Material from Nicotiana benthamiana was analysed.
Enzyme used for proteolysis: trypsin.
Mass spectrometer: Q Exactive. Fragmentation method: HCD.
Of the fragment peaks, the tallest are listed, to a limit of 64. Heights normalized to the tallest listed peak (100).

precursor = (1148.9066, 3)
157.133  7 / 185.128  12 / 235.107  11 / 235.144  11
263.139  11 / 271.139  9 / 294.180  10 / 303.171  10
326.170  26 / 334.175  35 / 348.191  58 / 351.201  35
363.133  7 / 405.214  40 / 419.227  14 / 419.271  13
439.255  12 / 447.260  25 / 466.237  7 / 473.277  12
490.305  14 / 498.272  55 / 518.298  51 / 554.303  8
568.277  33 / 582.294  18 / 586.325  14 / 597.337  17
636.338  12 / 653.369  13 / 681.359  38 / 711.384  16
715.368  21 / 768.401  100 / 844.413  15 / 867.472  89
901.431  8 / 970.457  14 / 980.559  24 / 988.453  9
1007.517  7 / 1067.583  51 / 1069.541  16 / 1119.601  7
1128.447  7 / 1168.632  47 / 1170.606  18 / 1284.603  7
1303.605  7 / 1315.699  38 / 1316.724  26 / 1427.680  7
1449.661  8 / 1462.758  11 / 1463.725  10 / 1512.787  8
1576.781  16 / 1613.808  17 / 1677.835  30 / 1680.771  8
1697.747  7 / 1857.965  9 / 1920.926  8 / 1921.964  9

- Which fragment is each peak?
  768.40  y7
867.47  y8
348.19  b3
498.27  y4
1067.58  y10
518.30  b5
1168.63  y11
405.21  internal AYVA
681.36  b6
1315.70  y12
334.18  y3-NH3
351.20  y3
1677.84  y15
326.17  internal PLD
447.26  b4
980.56  y9
715.37  internal PLDLFE
597.34  y5
1576.78  y14
711.38  y6
490.31  a5
586.33  internal PLDLF
185.13  b2
439.26  internal PLDL
263.14  internal YV
235.14  internal YV-CO
235.11  internal AY
294.18  y2
271.14  internal VGN
1920.93  y18
1512.79  y14-CH4SO
1119.60  b10
157.13  a2
363.13  internal TNM[+15.9949]

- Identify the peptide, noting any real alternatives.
  IAYVAYPLDLFEEGSVTNM[+15.9949]FTSIVGNVFGFK - 99%

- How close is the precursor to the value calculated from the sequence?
  The calculated m/z comes out at 1148.9073, for an error of -0.6 ppm.

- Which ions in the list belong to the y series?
  y2, y3, y4, y5, y6, y7, y8, y9, y10, y11, y12, y14, y15 and y18.